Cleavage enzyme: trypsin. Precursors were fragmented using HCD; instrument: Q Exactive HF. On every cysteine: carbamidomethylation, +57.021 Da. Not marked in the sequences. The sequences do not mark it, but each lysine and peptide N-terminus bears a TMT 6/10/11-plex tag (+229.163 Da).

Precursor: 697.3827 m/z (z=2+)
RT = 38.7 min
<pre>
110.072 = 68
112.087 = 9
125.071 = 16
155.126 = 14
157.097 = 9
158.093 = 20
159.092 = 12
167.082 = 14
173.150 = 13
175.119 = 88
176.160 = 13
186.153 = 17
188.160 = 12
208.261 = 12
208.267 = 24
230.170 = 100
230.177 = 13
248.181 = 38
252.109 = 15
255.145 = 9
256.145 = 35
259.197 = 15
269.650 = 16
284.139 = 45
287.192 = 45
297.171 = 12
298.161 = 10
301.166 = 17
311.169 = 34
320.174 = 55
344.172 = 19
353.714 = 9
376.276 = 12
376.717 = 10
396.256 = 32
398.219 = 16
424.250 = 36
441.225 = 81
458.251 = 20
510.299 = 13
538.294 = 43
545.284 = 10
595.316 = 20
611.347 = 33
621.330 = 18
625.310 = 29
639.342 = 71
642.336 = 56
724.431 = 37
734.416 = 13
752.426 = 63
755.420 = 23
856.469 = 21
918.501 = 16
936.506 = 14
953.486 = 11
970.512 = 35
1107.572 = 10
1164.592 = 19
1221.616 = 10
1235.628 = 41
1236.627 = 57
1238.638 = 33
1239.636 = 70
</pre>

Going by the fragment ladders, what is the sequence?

The precursor has m/z 697.3827 and charge 2+, which gives a neutral mass of 1392.751 Da.

y-ion ladder, read starting at the C-terminus, from H2O plus a proton (19.018):
y1 175.119: +156.101 = R
y3 458.251: +283.132 = a gap, perhaps P + W
y4 545.284: +87.033 = S
y5 642.336: +97.052 = P
y6 755.420: +113.084 = L/I
y7 856.469: +101.049 = T
y8 970.512: +114.043 = N
y9 1107.572: +137.060 = H
From the final y ion to the whole peptide (MH+): 286.19 = G with the terminal +229.16

For the b series, read from the N-terminus and start from a proton (1.007):
b1 287.192: +286.185 = G with the terminal +229.16
b2 424.250: +137.058 = H
b3 538.294: +114.044 = N
b4 639.342: +101.048 = T
b5 752.426: +113.084 = L/I
b7 936.506: +184.080 = a gap, perhaps P + S
From the final b ion to the full peptide (MH+, water subtracted): 439.24 = residues left unassigned

Result: GHNTLPS[283.132]R, incomplete where a mass is shown. I and L are not distinguished.

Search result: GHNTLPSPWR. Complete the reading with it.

PW accounts for the 283.132 gap (calc. 283.132).
Calculated mass 1392.747 Da; observed 1392.751 Da.

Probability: 99%
Peak assignments:
110.072,imm(H)
112.087,imm(R-NH3)
158.093,y1-NH3
159.092,imm(W)
175.119,y1
230.170,tag ion
252.109,int(HN)
256.145,int(PW-CO)
259.197,a1
284.139,int(PW)
287.192,b1
344.172,y2-NH3
376.717,b5++
396.256,a2
424.250,b2
441.225,y3-NH3
458.251,y3
510.299,a3
538.294,b3
545.284,y4
611.347,a4
621.330,b4-H2O
625.310,y5-NH3
639.342,b4
642.336,y5
724.431,a5
734.416,b5-H2O
752.426,b5
755.420,y6
856.469,y7
918.501,b7-H2O
936.506,b7
953.486,y8-NH3
970.512,y8
1107.572,y9